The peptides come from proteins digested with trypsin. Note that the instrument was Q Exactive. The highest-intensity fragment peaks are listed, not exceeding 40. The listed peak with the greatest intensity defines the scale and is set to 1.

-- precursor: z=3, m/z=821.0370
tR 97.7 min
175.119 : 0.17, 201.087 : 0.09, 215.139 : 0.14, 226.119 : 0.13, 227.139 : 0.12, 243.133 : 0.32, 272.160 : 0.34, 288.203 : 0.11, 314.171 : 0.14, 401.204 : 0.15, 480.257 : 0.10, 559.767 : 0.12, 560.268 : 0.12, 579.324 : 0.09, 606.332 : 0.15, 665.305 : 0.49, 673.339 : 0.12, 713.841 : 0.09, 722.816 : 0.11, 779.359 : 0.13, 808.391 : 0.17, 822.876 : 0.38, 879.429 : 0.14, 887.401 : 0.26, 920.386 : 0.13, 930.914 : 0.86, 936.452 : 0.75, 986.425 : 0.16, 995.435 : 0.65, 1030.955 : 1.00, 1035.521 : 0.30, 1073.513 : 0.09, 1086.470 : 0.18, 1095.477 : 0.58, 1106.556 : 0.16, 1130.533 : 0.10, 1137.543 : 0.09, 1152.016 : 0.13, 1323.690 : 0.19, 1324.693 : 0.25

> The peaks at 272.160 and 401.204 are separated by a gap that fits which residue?
Gap: 129.044 | Match: glutamate (E) | Residue mass: 129.043

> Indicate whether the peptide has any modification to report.
No reportable modification.

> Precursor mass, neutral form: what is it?
Subtract 1.00728 from the m/z and multiply the result by 3: 2460.089 Da.

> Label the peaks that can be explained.
ion	m/z
y1	175.119
y5	606.332
y7	808.391
y12^2	665.305
y13^2	722.816
y14^2	779.359
y15^2	822.876
y16^2	887.401
y17^2	930.914
y18^2	995.435
y19^2	1030.955
y20^2	1095.477
y21^2	1152.016
b3	272.160
b4	401.204
y18-18^2	986.425
y20-18^2	1086.470
EA internal	201.087
LE-28 internal	215.139
LE internal	243.133
ALE internal	314.171

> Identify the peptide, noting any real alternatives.
SALEAESESLDSFTADSDSTSRR
Chance of being right: 0.99
Likely co-fragmented peptide: SQDKSLLDGEGPQAVGGQDVAFSR (3+, m/z 821.07): y4 480.257, y5 579.324, y8 879.429, y9 936.452, y10 1035.521, b10 1073.513, y11 1106.556, b11 1130.533